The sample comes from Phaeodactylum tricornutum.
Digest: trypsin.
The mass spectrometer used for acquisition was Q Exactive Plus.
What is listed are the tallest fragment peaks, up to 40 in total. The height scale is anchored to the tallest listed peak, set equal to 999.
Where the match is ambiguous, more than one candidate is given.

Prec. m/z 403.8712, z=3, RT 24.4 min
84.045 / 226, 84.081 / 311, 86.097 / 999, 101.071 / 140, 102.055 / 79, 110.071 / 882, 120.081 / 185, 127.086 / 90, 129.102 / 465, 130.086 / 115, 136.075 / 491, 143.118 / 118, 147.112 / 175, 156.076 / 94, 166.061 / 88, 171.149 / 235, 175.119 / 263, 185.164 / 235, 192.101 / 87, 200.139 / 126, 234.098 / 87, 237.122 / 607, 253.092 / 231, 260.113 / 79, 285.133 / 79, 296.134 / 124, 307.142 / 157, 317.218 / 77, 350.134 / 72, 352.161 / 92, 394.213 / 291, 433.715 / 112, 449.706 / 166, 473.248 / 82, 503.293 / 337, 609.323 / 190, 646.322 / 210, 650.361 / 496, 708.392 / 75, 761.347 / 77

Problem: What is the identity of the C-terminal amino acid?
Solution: It is arginine (R).

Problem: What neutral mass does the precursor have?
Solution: Subtract 1.00728 from the m/z and multiply the result by 3: 1208.592 Da.

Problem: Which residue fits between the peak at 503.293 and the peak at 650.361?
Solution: The spacing comes out at 147.068. That corresponds to phenylalanine (F), residue mass 147.068.

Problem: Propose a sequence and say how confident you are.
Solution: TYGTHFTINR (confidence 0.99)

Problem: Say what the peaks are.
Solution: 175.119 [y1] | 503.293 [y4] | 650.361 [y5] | 394.213 [y6(2+)] | 473.248 [y8(2+)] | 237.122 [a2] | 285.133 [int. HF] | 296.134 [int. GTH] | 86.097 [imm(L/I)] | 110.071 [imm(H)] | 120.081 [imm(F)] | 136.075 [imm(Y)]

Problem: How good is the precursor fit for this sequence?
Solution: Error -1.7 ppm vs. calculated m/z 403.8719.

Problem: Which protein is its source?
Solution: Tyrosine--tRNA ligase (PTTT1_LOCUS12061, A0A8J9S1Q6), residues 211 to 220.